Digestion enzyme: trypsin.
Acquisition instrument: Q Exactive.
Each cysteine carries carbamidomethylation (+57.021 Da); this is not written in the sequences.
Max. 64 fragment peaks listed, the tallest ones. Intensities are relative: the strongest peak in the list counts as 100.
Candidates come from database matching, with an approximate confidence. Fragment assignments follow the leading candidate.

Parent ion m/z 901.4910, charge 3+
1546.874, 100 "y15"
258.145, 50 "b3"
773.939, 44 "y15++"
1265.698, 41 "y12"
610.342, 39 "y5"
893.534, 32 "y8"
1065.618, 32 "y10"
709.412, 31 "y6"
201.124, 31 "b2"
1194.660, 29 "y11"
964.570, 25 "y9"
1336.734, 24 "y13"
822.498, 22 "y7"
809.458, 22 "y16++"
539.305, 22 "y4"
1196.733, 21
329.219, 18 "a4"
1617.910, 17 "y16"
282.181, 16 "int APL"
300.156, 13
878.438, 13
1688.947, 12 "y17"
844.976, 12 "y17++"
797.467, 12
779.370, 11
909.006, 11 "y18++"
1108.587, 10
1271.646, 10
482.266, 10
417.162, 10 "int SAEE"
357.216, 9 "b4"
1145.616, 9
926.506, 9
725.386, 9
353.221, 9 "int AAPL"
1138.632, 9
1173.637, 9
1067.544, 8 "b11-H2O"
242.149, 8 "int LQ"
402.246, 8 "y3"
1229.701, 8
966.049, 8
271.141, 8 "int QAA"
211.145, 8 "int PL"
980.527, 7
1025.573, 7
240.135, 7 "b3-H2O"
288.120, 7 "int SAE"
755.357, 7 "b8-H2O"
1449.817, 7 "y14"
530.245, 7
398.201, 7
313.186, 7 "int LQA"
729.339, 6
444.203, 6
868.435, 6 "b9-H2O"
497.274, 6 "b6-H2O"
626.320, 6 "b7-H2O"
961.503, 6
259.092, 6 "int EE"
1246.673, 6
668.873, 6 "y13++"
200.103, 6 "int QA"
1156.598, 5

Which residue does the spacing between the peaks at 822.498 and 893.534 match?
gap=71.036; residue=alanine (A); residue mass=71.037

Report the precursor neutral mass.
It is 2701.451 Da, since (m/z − 1.00728) × 3 gives that value.

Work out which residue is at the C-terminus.
Arginine (R)

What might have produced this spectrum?
TVGVSAEELQAAPLAAETAALVAHNIR
How sure: near certain

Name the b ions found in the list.
b2, b3 and b4.

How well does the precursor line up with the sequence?
The error is +4.2 ppm, given a calculated m/z of 901.4872.

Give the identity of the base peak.
Assignment for m/z 1546.874: y15, i.e. the last 15 residues (PLAAETAALVAHNIR), charge 1+.

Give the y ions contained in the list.
y3, y4, y5, y6, y7, y8, y9, y10, y11, y12, y13, y14, y15, y16, y17 and y18.